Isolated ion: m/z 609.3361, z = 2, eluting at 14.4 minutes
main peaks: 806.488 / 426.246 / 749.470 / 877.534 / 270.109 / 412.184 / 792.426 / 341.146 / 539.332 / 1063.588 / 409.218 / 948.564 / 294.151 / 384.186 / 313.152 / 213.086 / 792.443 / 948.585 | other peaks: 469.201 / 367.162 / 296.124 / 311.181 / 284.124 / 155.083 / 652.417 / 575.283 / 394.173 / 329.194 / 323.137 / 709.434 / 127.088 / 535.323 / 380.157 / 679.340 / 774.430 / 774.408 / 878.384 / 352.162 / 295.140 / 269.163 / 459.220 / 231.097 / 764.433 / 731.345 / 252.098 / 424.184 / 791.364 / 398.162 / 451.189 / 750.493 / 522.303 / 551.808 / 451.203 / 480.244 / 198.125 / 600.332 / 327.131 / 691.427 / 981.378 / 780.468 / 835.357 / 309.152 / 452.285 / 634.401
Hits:
1) GPDAAGPLLPGRP, probability 99%
Elemental formula: C54H88N16O16; Theoretical neutral mass: 1216.6564 Da; Precursor mass error: +1.0 ppm; Backbone bonds with an ion: 10 of 12; Species: Homo sapiens; Order taken from the database: G1-P2, G11-R12
Annotated peaks:
329.194	y3
426.246	y4
539.332	y5
652.417	y6
749.470	y7
806.488	y8
877.534	y9
948.564	y10
1063.588	y11
155.083	b2
270.109	b3
341.146	b4
412.184	b5
469.201	b6
679.340	b8
792.426	b9
551.808	b12++
311.181	y3-H2O
409.218	y4-NH3
522.303	y5-NH3
252.098	b3-H2O
323.137	b4-H2O
394.173	b5-H2O
451.189	b6-H2O
774.408	b9-H2O
127.088	a2
313.152	a4
384.186	a5
764.433	a9
600.332	parent-H2O++
213.086	PD internal
284.124	PDA internal
634.401	PLLPGR internal

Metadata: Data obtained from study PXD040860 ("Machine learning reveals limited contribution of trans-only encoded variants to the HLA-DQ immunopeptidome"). Sample from Homo sapiens. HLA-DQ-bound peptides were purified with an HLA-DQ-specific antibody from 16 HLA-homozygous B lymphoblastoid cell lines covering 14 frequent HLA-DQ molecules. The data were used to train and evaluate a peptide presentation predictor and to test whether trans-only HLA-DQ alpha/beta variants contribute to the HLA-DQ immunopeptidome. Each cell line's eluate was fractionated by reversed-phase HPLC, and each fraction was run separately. Sample conditions: run type: fraction series; strain: IHW09090; material: HLA-homozygous B lymphoblastoid cells; medium: RPMI with 15% fetal bovine serum and sodium pyruvate; extract: HLA-DQ-bound peptides (SPVL3 antibody affinity eluate); fraction: RP-HPLC fraction 19. Take into account that no protease digestion was applied to these peptides. Instrument for these spectra: TripleTOF 5600.